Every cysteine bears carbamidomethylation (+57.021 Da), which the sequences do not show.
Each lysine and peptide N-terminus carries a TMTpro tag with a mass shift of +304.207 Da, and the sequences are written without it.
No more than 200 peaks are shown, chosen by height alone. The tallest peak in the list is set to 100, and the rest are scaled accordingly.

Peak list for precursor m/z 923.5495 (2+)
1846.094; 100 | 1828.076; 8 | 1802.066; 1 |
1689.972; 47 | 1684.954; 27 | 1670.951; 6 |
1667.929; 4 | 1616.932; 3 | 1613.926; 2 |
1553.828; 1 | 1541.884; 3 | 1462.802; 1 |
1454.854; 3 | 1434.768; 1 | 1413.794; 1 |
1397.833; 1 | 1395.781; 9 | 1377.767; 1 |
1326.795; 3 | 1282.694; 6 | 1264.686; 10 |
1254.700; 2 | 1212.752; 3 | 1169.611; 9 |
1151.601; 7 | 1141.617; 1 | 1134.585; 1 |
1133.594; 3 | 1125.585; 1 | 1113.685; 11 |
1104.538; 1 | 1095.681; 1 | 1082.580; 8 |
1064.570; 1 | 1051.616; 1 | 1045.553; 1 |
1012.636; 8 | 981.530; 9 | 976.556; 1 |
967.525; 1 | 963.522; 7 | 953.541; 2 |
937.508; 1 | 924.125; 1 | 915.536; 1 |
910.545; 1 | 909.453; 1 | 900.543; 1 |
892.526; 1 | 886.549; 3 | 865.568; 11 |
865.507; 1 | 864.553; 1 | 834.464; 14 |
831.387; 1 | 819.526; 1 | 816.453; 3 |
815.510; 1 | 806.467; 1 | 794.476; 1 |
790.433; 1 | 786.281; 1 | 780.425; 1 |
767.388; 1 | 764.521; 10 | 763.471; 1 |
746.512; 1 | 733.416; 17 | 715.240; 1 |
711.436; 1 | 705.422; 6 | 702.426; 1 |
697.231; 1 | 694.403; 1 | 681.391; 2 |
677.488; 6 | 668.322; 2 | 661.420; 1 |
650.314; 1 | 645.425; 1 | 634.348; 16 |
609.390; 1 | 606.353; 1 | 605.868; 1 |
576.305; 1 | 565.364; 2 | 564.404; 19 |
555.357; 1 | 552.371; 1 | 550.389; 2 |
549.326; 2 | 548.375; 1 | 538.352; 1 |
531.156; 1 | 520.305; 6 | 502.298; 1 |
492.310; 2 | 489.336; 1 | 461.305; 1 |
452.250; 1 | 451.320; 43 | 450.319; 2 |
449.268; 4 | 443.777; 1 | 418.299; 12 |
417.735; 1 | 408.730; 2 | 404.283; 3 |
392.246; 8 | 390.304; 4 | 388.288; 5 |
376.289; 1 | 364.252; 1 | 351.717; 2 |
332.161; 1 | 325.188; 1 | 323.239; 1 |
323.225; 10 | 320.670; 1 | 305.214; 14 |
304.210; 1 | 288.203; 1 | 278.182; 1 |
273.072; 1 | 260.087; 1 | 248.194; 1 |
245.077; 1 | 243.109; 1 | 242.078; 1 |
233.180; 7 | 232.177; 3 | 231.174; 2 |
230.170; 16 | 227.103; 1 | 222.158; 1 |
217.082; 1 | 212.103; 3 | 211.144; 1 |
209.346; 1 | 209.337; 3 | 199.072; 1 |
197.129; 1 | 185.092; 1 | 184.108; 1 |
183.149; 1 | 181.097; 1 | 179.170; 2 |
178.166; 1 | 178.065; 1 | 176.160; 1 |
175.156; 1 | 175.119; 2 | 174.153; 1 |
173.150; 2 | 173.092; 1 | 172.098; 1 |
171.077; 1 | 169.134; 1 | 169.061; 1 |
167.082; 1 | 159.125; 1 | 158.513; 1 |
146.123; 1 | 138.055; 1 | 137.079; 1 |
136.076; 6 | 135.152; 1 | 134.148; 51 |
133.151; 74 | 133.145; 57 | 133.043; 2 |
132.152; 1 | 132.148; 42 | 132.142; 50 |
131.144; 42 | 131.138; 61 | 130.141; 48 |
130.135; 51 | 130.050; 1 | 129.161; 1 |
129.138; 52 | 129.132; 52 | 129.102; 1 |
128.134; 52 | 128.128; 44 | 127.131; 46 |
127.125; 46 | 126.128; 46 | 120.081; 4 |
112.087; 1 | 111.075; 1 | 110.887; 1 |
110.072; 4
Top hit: SGANVTFTSIIK (0.99)
Modified residues: only the fixed ones | Chemical formula: C71[13C]14H142N16[15N]4O24 | Calculated monoisotopic mass: 1845.0857 Da | Mass error: -0.7 ppm | Share of listed intensity explained: 81% | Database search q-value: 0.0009 | Order not fixed by the main ion series: none
Marked peaks:
1846.09,p
133.15,tag reporter
131.14,tag reporter
133.15,tag reporter
129.14,tag reporter
129.13,tag reporter
128.13,tag reporter
134.15,tag reporter
130.14,tag reporter
132.14,tag reporter
130.14,tag reporter
127.13,tag reporter
127.13,tag reporter
126.13,tag reporter
128.13,tag reporter
451.32,y1
132.15,tag reporter
131.14,tag reporter
564.40,y2
733.42,b5
634.35,b4
305.21,whole tag
834.46,b6
1113.69,y7
865.57,y5
764.52,y4
1264.69,b10-H2O
981.53,b7
1395.78,b11
1169.61,b9
1082.58,b8
392.25,b1
1012.64,y6
1151.60,b9-H2O
963.52,b7-H2O
1282.69,b10
677.49,y3
520.31,b3
705.42,a5
120.08,F immonium
449.27,b2
816.45,b6-H2O
1212.75,y8
1326.80,y9
1454.85,y11
953.54,a7
1254.70,a10
492.31,a3
1064.57,b8-H2O
606.35,a4
364.25,a1
1141.62,a9
135.15,tag reporter
1377.77,b11-H2O
132.15,tag reporter
806.47,a6
746.51,y4-H2O
1397.83,y10
243.11,int GAN
1095.68,y7-H2O
502.30,b3-H2O

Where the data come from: Sample: Python bivittatus. The peptides result from digestion with trypsin. Analysis was carried out on Q Exactive HF-X. Fragment m/z values are singly charged equivalents where a charge could be assigned, and as recorded otherwise.